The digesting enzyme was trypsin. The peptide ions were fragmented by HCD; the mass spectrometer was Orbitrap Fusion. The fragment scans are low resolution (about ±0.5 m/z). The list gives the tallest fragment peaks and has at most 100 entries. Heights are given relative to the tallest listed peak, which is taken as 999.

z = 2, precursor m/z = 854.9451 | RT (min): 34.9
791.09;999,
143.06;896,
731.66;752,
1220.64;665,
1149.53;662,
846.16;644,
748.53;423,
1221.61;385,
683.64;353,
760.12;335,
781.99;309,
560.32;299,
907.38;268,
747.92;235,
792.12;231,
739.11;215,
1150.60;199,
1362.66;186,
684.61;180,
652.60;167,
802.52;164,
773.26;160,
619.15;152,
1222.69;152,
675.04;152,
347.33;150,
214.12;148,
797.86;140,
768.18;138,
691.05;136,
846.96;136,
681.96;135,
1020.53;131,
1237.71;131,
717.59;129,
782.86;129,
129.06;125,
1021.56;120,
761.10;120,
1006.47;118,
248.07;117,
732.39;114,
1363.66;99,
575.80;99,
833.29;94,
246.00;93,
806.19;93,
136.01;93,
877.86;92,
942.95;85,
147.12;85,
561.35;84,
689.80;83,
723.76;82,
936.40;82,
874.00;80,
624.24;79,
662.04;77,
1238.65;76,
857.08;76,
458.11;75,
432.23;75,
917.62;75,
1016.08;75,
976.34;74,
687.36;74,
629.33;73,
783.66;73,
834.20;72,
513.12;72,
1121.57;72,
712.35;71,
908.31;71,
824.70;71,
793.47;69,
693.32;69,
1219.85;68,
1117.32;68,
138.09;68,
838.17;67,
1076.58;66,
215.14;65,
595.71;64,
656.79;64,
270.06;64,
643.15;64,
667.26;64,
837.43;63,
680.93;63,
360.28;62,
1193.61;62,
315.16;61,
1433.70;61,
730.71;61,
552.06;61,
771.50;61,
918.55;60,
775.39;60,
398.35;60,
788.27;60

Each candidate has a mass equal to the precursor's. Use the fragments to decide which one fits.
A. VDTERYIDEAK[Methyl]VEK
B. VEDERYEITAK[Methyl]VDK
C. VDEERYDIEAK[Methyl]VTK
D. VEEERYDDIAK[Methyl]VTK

Which one? C, VDEERYDIEAK[Methyl]VTK. A count of matched b and y ions gives 9 for A, 9 for B, 21 for C and 14 for D.

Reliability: fairly high
Identified fragments: b12++ = 731.66; b10 = 1220.64; b9 = 1149.53; precursor-H2O++ = 846.16; b10 M+1 = 1221.61; y11++ = 683.64; b13++ = 781.99; y5 = 560.32; b7 = 907.38; y12++ = 747.92; b9 M+1 = 1150.60; b11 = 1362.66; y7 = 802.52; y10++ = 619.15; y3 = 347.33; b11++ = 681.96; b8 = 1020.53; y1-H2O = 129.06; y2 = 248.07; b11 M+1 = 1363.66; imm. Y = 136.01; y1 = 147.12; y5 M+1 = 561.35; y8 = 917.62; b5 = 629.33; a9 = 1121.57; b7 M+1 = 908.31; b2 = 215.14; a12 = 1433.70; b6-NH3 = 775.39